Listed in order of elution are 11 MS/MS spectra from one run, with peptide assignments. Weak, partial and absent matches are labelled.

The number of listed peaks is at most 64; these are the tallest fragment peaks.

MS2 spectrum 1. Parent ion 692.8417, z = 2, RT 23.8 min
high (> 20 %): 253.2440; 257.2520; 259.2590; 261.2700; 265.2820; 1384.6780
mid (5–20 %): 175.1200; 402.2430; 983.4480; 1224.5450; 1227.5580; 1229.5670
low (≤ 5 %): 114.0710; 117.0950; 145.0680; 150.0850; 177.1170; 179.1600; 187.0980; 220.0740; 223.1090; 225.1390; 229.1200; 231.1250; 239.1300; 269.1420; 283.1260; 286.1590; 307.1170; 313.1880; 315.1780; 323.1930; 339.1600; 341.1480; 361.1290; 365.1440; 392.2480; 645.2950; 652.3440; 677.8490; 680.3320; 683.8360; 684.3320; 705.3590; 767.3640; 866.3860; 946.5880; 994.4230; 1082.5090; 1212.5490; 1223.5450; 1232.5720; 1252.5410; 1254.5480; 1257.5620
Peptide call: [TMTpro]-SQC[Carbamidomethyl]STDVQR - 90%
Precursor error: -3.5 ppm
Matched intensity: 35%
Residues whose order the peaks leave open: Q2-C3, T5-D6
Peak identities: 1384.6780 (prec), 175.1200 (y(1)), 983.4480 (b(6)), 402.2430 (y(3)), 684.3320 (prec-NH3^2+), 1082.5090 (b(7)), 652.3440 (a(3)), 680.3320 (b(3)), 683.8360 (prec-H2O^2+), 767.3640 (b(4)), 705.3590 (y(6)), 392.2480 (b(1))

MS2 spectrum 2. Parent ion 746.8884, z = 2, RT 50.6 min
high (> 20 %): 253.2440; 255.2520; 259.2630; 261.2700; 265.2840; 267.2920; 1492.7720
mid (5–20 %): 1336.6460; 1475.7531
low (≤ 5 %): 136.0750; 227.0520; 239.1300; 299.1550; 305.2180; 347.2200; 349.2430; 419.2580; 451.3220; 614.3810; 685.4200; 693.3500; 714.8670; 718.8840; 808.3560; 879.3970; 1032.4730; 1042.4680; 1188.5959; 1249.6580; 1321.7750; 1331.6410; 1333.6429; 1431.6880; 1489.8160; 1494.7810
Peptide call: [TMTpro]-NC[Carbamidomethyl]NDAYK[TMTpro] - 90%
Precursor error: -1.0 ppm
Matched intensity: 24%
Residues whose order the peaks leave open: C2-D4
Peak identities: 1492.7720 (prec), 685.4200 (y(3)), 808.3560 (b(4)), 1042.4680 (b(6)), 419.2580 (b(1)), 451.3220 (y(1)), 614.3810 (y(2)), 879.3970 (b(5)), 136.0750 (immonium Y)

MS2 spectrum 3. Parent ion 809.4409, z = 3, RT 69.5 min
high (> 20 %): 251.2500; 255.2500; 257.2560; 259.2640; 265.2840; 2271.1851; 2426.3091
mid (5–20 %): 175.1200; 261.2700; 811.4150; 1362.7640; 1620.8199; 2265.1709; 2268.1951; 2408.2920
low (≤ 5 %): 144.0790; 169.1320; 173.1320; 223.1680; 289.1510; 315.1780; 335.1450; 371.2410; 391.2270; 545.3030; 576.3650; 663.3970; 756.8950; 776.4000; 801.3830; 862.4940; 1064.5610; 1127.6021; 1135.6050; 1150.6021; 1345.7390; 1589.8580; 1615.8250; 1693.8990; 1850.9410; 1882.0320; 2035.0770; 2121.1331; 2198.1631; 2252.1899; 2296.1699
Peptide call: [TMTpro]-SLASAQSDQQK[TMTpro]EQLER - 90%
Precursor error: -2.0 ppm
Matched intensity: 30%
Residues whose order the peaks leave open: L2-A3, A5-Q6, S7-D8, Q9-E12, Q13-E15
Peak identities: 2426.3091 (prec), 175.1200 (y(1)), 1362.7640 (y(8)), 2252.1899 (b(15)), 2035.0770 (y(15)), 1850.9410 (y(13)), 663.3970 (b(4)), 1882.0320 (b(12)), 862.4940 (b(6)), 1064.5610 (b(8)), 576.3650 (b(3)), 545.3030 (y(4)), 1345.7390 (y(8)-NH3)

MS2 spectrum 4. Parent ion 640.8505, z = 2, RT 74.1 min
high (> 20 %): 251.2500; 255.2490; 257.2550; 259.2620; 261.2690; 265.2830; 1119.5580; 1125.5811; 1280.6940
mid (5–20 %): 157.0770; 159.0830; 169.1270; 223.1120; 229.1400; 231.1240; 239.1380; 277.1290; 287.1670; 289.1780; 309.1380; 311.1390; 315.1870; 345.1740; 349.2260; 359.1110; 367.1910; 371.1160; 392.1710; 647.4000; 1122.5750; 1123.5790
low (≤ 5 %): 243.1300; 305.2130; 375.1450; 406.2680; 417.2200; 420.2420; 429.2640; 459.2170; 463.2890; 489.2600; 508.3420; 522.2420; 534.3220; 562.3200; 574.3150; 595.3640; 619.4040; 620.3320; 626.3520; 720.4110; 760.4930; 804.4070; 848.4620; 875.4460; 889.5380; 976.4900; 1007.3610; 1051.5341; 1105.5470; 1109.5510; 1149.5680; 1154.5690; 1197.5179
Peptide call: [TMTpro]-TAGLLEGC[Carbamidomethyl]R - 90%
Precursor error: -1.1 ppm
Matched intensity: 12%
Residues whose order the peaks leave open: G7-R9
Peak identities: 1280.6940 (prec), 647.4000 (b(4)), 392.1710 (y(3)), 309.1380 (y(5)-NH3^2+), 804.4070 (y(7)), 534.3220 (b(3)), 875.4460 (y(8)), 889.5380 (b(6)), 760.4930 (b(5)), 406.2680 (b(1)), 375.1450 (y(3)-NH3)

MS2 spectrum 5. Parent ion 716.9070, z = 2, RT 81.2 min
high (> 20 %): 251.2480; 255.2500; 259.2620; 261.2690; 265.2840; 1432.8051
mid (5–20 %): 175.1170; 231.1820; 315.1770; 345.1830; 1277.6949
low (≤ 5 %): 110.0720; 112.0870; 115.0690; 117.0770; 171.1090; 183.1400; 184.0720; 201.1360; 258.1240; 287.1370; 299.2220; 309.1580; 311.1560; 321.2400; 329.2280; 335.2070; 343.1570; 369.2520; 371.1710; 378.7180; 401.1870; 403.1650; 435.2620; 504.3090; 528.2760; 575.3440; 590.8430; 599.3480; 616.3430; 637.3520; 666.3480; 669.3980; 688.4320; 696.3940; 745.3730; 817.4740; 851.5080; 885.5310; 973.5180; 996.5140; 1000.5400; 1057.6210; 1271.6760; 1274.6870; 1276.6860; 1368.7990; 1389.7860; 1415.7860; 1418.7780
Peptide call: [TMTpro]-QAALEAGLAER - 90%
Precursor error: -0.8 ppm
Matched intensity: 30%
Residues whose order the peaks leave open: A6-E10
Peak identities: 1432.8051 (prec), 175.1170 (y(1)), 616.3430 (y(6)), 287.1370 (y(2)-NH3), 1000.5400 (y(10)), 112.0870 (immonium R-NH3), 575.3440 (b(3)), 528.2760 (y(5)-NH3), 504.3090 (b(2)), 688.4320 (b(4)), 817.4740 (b(5)), 745.3730 (y(7))

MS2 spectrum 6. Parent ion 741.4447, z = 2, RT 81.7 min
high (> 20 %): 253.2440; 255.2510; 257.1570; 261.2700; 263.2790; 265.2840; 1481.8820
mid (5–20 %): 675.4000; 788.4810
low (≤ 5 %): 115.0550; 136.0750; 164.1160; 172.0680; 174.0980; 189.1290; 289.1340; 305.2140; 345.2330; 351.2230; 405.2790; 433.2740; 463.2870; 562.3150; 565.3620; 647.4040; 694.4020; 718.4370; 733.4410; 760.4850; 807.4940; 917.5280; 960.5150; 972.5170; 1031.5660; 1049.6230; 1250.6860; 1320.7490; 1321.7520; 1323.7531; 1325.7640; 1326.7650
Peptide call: [TMTpro]-QEILENK[TMTpro] - 90%
Precursor error: +0.1 ppm
Matched intensity: 29%
Residues whose order the peaks leave open: none
Peak identities: 1481.8820 (prec), 675.4000 (b(3)), 788.4810 (b(4)), 562.3150 (b(2)), 694.4020 (y(3)), 433.2740 (b(1)), 807.4940 (y(4)), 1031.5660 (b(6)), 565.3620 (y(2)), 647.4040 (a(3)), 1049.6230 (y(6)), 305.2140 (cleaved tag), 760.4850 (a(4)), 405.2790 (a(1)), 917.5280 (b(5))

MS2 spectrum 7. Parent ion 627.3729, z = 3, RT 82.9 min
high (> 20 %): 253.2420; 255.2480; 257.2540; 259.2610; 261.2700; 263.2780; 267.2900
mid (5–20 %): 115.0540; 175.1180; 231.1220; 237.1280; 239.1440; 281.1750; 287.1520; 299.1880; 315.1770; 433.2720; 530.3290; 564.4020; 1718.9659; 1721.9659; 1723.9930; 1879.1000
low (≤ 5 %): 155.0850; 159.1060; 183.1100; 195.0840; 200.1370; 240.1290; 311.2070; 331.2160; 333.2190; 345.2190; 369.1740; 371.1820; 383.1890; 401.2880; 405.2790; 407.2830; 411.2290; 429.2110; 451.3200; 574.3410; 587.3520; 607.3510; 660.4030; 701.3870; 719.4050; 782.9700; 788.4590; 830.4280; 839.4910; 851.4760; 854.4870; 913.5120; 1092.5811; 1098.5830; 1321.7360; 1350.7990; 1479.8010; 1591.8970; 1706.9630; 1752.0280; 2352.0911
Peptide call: [TMTpro]-QVQEK[TMTpro]EELLR - 90%
Precursor error: -2.9 ppm
Matched intensity: 7%
Residues whose order the peaks leave open: V2-Q3, E4-E6
Peak identities: 433.2720 (b(1)), 175.1180 (y(1)), 530.3290 (y(4)), 1479.8010 (b(7)), 1350.7990 (b(6)), 660.4030 (b(3)), 405.2790 (a(1)), 788.4590 (b(8)-NH3^2+), 401.2880 (y(3))

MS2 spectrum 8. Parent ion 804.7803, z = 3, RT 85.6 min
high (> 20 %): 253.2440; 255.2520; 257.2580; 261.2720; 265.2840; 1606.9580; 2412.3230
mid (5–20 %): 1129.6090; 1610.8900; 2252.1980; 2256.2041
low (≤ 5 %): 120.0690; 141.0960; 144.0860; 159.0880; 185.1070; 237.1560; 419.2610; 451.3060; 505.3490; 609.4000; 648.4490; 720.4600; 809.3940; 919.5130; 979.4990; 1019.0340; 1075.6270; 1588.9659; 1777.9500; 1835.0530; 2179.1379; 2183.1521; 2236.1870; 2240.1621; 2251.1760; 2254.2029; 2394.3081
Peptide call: [TMTpro]-ASDGSSVAPSREELLGTK[TMTpro] - 90%
Precursor error: +1.6 ppm
Matched intensity: 28%
Residues whose order the peaks leave open: S2-D3, G4-S6, V7-A8, P9-L15, G16-K18
Peak identities: 2412.3230 (prec), 1019.0340 (y(17)^2+), 1835.0530 (y(15)), 1075.6270 (y(7)-H2O), 979.4990 (b(8)), 609.4000 (y(3)), 809.3940 (b(6))

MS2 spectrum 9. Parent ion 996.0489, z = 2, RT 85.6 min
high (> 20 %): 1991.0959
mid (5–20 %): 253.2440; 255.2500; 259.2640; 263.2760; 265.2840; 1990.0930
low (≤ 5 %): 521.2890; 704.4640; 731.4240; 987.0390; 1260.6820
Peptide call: [TMTpro]-SEPIPETNDGPVK[TMTpro] - 90%
Precursor error: -1.8 ppm
Matched intensity: 59%
Residues whose order the peaks leave open: S1-E2, P3-I4, P5-D9, G10-K13
Peak identities: 1991.0959 (prec), 731.4240 (b(4)), 704.4640 (y(4)), 1260.6820 (y(9)), 521.2890 (b(2)), 987.0390 (prec-H2O^2+)

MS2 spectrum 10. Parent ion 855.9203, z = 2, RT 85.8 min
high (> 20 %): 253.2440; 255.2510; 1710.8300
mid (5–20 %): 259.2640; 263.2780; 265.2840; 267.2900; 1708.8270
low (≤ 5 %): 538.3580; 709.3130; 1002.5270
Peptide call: [TMTpro]-C[Carbamidomethyl]EDGEMFSK[TMTpro] - 90%
Precursor error: +0.6 ppm
Matched intensity: 44%
Residues whose order the peaks leave open: C1-D3, G4-F7, S8-K9
Peak identities: 1710.8300 (prec), 709.3130 (b(3)), 538.3580 (y(2)), 1002.5270 (y(6))

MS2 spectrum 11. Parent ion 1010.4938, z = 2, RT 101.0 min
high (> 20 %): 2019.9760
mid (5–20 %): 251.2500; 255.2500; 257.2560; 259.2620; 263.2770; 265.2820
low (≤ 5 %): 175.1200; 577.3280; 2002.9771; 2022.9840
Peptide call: [TMTpro]-IYMNQVC[Carbamidomethyl]DDTITSR - 60%
Peak identities: 2019.9760 (prec), 175.1200 (y(1)), 577.3280 (y(5))

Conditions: Sample: Cricetulus griseus. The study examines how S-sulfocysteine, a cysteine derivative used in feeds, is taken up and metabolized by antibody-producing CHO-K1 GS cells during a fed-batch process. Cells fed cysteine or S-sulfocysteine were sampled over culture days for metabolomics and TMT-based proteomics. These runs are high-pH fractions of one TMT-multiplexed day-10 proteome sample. The sample: run type: fraction series; strain: CHO-K1 GS; material: cells; extract: tryptic peptides, high pH reversed-phase fraction; fraction: fraction 2. Proteins were digested with trypsin. Instrument = timsTOF Pro.